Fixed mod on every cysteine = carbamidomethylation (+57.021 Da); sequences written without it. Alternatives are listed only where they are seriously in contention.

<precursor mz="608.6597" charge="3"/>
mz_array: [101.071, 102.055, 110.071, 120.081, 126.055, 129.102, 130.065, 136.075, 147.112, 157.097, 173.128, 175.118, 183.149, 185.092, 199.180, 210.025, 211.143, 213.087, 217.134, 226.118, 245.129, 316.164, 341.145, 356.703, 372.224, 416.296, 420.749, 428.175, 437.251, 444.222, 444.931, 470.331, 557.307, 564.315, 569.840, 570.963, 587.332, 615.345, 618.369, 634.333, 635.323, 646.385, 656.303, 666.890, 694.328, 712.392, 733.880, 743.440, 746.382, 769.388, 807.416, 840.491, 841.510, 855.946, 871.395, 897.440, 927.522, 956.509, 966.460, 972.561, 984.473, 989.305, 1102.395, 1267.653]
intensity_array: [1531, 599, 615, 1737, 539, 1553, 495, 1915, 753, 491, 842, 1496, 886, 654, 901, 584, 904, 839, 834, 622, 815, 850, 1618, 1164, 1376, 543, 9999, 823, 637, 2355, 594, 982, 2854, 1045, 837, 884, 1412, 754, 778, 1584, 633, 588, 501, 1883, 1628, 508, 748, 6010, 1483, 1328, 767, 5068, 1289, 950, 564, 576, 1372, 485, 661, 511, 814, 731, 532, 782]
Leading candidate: IPFAQPDQSPPTELRK, secure
Modified residues: none; Error: -0.3 ppm; Observed mass: 1822.957 Da
Peak assignments: 147.112 (y1) | 416.296 (y3) | 646.385 (y5) | 743.440 (y6) | 372.224 (y6++) | 840.491 (y7) | 420.749 (y7++) | 927.522 (y8) | 1267.653 (y11) | 634.333 (y11++) | 733.880 (y13++) | 807.416 (y14++) | 855.946 (y15++) | 570.963 (y15+++) | 211.143 (b2) | 557.307 (b5) | 769.388 (b7) | 897.440 (b8) | 984.473 (b9) | 129.102 (y1-H2O) | 966.460 (b9-H2O) | 183.149 (a2) | 157.097 (internal SP-CO) | 185.092 (internal SP) | 213.087 (internal PD) | 217.134 (internal PF-CO) | 226.118 (internal QP) | 245.129 (internal PF) | 316.164 (internal PFA) | 341.145 (internal QPD) | 428.175 (internal PDQS) | 444.222 (internal PFAQ) | 656.303 (internal PFAQPD) | 101.071 (imm Q) | 102.055 (imm E) | 120.081 (imm F)

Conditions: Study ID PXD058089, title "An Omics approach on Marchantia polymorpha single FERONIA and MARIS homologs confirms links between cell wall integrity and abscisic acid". Source organism: Marchantia polymorpha. Sample conditions: run type: fraction series; material: thallus with rhizoids; pooled conditions: Tak-1, Tak-2, Mpfer-1, Mpmri-1; extract: strong cation exchange fractionation; fraction: SCX fraction 8. Digestion of the proteins employed trypsin. Instrument: Q Exactive Plus, HCD.